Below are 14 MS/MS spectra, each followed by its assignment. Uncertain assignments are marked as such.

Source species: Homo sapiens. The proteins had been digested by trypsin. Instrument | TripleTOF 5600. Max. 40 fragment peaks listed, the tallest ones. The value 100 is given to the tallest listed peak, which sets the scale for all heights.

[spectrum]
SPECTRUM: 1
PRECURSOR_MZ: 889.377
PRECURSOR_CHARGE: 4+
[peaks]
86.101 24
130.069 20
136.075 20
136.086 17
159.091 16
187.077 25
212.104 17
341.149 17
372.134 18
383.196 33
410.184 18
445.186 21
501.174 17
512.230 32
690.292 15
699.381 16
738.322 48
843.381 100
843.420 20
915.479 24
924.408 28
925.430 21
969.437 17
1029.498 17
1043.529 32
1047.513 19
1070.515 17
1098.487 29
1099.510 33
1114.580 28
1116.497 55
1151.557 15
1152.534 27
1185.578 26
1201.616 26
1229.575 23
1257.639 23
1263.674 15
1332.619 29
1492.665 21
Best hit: RVETNQDWSLMC[Carbamidomethyl]PNEC[Carbamidomethyl]PGLDEVWGEEFEK (60%); or something unlisted (40%)
Assignments: y2-NH3²⁺ 130.069, imm. W 159.091, y5²⁺ 341.149, int C[Carbamidomethyl]PNE 501.174, y8²⁺ 512.230, y6 738.322, b7 843.381, y7 924.408, b9-H2O 1098.487, b9 1116.497, y9 1152.534, b10 1229.575

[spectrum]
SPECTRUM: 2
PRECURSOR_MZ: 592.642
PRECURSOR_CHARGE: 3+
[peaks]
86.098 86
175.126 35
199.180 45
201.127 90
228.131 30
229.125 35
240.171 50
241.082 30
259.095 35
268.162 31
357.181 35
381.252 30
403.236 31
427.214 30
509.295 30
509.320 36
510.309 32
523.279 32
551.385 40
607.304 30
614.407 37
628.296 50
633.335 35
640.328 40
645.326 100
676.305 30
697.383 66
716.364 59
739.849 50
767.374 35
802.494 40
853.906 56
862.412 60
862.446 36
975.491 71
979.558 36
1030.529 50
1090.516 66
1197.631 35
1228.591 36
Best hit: DLQLYLSNLANQIDR (90%)
Theoretical neutral mass: 1774.9214 Da; Bond coverage: 6 of 14; Residues the ladder does not order: D1-Q3, L4-Y5, S7-L9, N11-Q12, I13-R15
Assignments: imm. L/I 86.098, a2 201.127, b3 357.181, y3 403.236, y5-NH3 628.296, b5 633.335, y5 645.326, y6 716.364, y9 1030.529

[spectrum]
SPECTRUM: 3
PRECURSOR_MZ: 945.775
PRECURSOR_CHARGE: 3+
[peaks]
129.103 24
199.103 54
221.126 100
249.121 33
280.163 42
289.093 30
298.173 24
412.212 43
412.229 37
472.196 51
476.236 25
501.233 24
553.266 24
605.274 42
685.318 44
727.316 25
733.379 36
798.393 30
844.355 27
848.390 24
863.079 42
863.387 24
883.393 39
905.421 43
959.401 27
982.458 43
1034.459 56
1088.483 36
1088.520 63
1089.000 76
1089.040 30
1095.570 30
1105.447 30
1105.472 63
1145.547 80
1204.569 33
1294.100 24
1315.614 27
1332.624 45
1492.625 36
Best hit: TFPTVNPSTGEVIC[Carbamidomethyl]QVAEGDKEDVDK (90%)
Theoretical neutral mass: 2834.3280 Da; Bond coverage: 11 of 25; Residues the ladder does not order: T1-F2, P3-V5, P7-C14, V16-A17, D23-K26
Assignments: y1-H2O 129.103, a2 221.126, b2 249.121, int PTV-H2O 280.163, int PTV 298.173, y4 476.236, y5 605.274, y6 733.379, y7 848.390, y24³⁺ 863.079, y8 905.421, y9 1034.459, y10-NH3 1088.483, y20²⁺ 1088.520, y21²⁺ 1145.547, y11 1204.569, y24²⁺ 1294.100, y12-NH3 1315.614, y12 1332.624

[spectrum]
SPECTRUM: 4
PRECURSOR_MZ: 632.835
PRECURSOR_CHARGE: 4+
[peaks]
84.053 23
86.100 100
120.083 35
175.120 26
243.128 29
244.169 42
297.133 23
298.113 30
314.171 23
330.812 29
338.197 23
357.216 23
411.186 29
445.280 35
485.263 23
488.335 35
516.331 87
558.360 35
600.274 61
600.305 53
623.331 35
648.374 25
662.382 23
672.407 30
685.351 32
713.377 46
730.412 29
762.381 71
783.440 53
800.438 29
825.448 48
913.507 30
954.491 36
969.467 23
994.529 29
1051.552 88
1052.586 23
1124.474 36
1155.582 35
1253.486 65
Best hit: KGAIDDLQQGELEAFIQNLNLAK (90%)
Theoretical neutral mass: 2527.3282 Da; Bond coverage: 7 of 22; Residues the ladder does not order: K1-D5, Q8-E11, L12-Q17, N20-K23
Assignments: imm. F 120.083, int LEA 314.171, y4 445.280, b5 485.263, y5 558.360, b6 600.305, y6 672.407, b7 713.377, y7-NH3 783.440, b11 1155.582

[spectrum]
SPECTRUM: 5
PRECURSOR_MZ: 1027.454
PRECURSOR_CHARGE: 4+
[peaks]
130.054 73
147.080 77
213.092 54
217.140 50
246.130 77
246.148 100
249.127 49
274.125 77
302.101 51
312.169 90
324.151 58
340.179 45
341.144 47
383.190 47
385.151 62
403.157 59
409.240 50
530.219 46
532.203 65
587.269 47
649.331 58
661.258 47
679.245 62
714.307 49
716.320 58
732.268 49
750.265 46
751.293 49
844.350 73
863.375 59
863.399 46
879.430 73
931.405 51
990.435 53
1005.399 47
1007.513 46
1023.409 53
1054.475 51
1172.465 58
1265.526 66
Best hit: ADDTFEALC[Carbamidomethyl]IEPFSSPPELPDVMKPQDSGSSANEQAVQ (60%); or something unlisted (40%)
Assignments: y2 246.148, b3 302.101, int PQD 341.144, b5-H2O 532.203, b6-H2O 661.258, b6 679.245, b8 863.375, y10 990.435, b9-H2O 1005.399, b9 1023.409, b11 1265.526

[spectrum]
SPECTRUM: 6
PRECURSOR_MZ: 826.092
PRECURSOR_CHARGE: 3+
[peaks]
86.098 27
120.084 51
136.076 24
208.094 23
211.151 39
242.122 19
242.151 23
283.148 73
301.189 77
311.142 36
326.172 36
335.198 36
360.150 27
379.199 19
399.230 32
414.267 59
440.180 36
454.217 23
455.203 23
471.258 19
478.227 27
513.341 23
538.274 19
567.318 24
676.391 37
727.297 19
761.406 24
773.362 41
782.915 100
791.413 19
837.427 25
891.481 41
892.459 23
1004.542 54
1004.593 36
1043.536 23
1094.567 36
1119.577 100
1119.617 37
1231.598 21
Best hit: LQTSVDFPLENLDLSQYVIGPK (90%)
Theoretical neutral mass: 2475.2897 Da; Bond coverage: 8 of 21; Residues the ladder does not order: L1-Q2, T3-L12, S15-Q16, G20-K22
Assignments: imm. L/I 86.098, imm. Y 136.076, b2 242.151, y3 301.189, b3-NH3 326.172, y4 414.267, y5 513.341, int PLENL 567.318, y6 676.391, y8 891.481, y9 1004.593, y10 1119.617

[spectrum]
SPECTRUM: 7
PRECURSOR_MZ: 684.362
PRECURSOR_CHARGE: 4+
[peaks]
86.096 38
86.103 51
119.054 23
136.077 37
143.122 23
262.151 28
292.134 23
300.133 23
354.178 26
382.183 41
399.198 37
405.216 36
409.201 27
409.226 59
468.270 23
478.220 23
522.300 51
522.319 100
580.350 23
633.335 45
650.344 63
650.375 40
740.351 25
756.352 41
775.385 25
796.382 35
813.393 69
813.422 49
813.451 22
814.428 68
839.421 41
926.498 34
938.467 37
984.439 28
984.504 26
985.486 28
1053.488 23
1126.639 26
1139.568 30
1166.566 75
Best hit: GLNNLLDENRIQDLSLLYQLFSR (90%)
Theoretical neutral mass: 2733.4450 Da; Bond coverage: 8 of 22; Residues the ladder does not order: G1-N4, L5-R10, I11-L14, S15-L16, Y18-Q19, S22-R23
Assignments: imm. L/I 86.096, imm. Y 136.077, y2 262.151, b4 399.198, y3 409.226, y4 522.300, y5-NH3 633.335, y6 813.422, b15-H2O²⁺ 839.421, y7 926.498, y9 1126.639, b10 1139.568

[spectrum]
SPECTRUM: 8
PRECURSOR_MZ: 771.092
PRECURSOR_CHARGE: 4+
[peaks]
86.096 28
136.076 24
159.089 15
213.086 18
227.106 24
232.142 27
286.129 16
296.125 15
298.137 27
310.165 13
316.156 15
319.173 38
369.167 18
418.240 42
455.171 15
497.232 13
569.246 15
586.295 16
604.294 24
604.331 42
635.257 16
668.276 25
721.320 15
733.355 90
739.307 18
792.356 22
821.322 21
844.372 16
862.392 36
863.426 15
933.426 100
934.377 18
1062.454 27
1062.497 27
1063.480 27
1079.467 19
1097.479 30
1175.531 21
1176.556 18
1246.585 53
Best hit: SDLFQDDLYPDTAGPEAALEAEEWVSGR (90%)
Theoretical neutral mass: 3080.3887 Da; Bond coverage: 12 of 27; Residues the ladder does not order: S1-L3, F4-D7, L8-Y9, P10-A17, A18-L19, G27-R28
Assignments: imm. L/I 86.096, imm. Y 136.076, imm. W 159.089, int PD 213.086, y2 232.142, b3-H2O 298.137, b3 316.156, y3 319.173, y4 418.240, y5 604.331, y6 733.355, y15-NH3²⁺ 792.356, b7 821.322, y7 862.392, y8 933.426, y9 1062.497, b9-H2O 1079.467, b9 1097.479, y11 1246.585

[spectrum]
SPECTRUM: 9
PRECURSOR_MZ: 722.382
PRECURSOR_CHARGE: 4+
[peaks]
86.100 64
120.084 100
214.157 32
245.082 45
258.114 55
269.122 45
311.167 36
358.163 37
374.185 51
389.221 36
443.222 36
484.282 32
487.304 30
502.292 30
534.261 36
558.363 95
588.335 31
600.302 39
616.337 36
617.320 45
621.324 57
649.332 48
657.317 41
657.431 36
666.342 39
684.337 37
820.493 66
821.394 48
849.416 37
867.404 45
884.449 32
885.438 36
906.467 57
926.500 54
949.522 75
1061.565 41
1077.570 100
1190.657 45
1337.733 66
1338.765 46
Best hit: ISTSLNPGNPVNNQIFLQEYVANLLK (90%)
Theoretical neutral mass: 2885.5287 Da; Bond coverage: 9 of 25; Residues the ladder does not order: I1-L5, P7-N9, P10-I15, L17-Q18, A22-K26
Assignments: imm. F 120.084, int QIF 389.221, b5-H2O 484.282, b5 502.292, y5 558.363, a6 588.335, b6 616.337, y6 657.431, y7 820.493, b9-NH3 867.404, b9 884.449, y8 949.522, y10 1190.657, y11 1337.733

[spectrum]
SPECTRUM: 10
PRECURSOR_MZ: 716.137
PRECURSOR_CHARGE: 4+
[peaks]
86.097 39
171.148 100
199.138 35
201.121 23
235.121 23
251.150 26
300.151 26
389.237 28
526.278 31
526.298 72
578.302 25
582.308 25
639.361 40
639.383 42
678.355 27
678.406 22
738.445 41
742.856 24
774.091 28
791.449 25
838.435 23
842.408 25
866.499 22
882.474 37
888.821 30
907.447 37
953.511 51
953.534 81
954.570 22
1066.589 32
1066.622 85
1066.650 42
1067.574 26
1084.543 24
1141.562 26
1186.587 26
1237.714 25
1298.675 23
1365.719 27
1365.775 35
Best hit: VVETLPHFISPYLEGILSQVIHLEK (90%)
Theoretical neutral mass: 2860.5739 Da; Bond coverage: 10 of 24; Residues the ladder does not order: V1-L5, H7-L13, E14-I16, L23-K25
Assignments: imm. L/I 86.097, a2 171.148, int IS 201.121, int IH 251.150, y3 389.237, y4 526.298, b6 639.361, y5 639.383, y6 738.445, y20³⁺ 774.091, y7 866.499, y8 953.534, y9 1066.622, b12-H2O 1365.719, y12 1365.775

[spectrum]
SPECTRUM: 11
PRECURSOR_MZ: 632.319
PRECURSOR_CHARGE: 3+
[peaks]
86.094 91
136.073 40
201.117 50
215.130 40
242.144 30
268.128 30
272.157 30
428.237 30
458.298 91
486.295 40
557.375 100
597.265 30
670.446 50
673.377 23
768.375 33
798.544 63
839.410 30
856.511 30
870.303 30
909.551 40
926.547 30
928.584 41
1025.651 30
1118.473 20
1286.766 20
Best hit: GTLC[Carbamidomethyl]SM[Oxidation]GM[Oxidation]VQQLVALVR (60%); or something unlisted (40%)
Assignments: imm. L/I 86.094, b3 272.157, y5 557.375, b8 870.303, y8-NH3 909.551, y9 1025.651

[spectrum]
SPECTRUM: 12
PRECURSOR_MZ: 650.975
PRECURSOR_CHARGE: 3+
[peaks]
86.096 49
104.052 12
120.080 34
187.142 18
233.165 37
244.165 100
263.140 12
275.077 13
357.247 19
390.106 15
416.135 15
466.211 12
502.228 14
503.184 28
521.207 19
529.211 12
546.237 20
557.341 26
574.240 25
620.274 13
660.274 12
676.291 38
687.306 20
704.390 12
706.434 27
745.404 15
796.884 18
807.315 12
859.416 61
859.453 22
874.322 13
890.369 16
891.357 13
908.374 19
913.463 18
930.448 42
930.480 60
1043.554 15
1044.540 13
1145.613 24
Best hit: FLDGNEMTLADC[Carbamidomethyl]NLLPK (90%)
Theoretical neutral mass: 1949.9227 Da; Bond coverage: 5 of 16; Residues the ladder does not order: F1-E6, M7-T8, A10-L14, P16-K17
Assignments: imm. L/I 86.096, imm. M 104.052, imm. F 120.080, a2 233.165, y2 244.165, y3 357.247, int DC[Carbamidomethyl]N 390.106, b6 676.291, b8-H2O 890.369, b8-NH3 891.357, b8 908.374, y8 930.480, y9 1043.554

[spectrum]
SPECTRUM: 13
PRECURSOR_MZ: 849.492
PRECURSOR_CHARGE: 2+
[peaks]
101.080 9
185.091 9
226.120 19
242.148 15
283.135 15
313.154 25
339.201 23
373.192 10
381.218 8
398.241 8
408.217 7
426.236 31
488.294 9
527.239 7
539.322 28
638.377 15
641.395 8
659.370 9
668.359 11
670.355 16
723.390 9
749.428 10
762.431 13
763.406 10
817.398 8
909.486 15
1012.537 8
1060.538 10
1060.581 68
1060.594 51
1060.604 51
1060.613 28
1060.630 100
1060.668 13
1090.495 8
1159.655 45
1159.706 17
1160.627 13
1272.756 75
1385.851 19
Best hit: SPQILVPTLFNLLSR (90%)
Theoretical neutral mass: 1696.9876 Da; Bond coverage: 6 of 14; Residues the ladder does not order: S1-P2, P7-L9, F10-R15
Assignments: b2 185.091, b3 313.154, int PQI 339.201, a4 398.241, b4-H2O 408.217, b4 426.236, b5 539.322, b6 638.377, y6 749.428, y9 1060.613, y10 1159.706, y11 1272.756, y12 1385.851

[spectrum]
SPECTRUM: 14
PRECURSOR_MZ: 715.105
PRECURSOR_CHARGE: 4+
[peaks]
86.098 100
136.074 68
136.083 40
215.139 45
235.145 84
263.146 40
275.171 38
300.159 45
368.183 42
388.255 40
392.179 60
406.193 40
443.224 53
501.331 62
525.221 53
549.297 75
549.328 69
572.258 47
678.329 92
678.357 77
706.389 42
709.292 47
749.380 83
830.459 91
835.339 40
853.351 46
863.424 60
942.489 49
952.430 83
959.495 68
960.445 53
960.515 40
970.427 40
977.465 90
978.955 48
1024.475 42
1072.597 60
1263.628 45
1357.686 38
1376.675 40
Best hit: VYELLGLLGEVHPSEMINNAENLFR (90%)
Theoretical neutral mass: 2856.4480 Da; Bond coverage: 7 of 24; Residues the ladder does not order: V1-E3, L4-L8, G9-I17, N22-R25
Assignments: imm. L/I 86.098, imm. Y 136.074, a2 235.145, b3 392.179, int YEL 406.193, y4 549.297, y5 678.357, y6 749.380, y7 863.424, y8-NH3 960.445, y17-NH3²⁺ 970.427, y8 977.465, y17²⁺ 978.955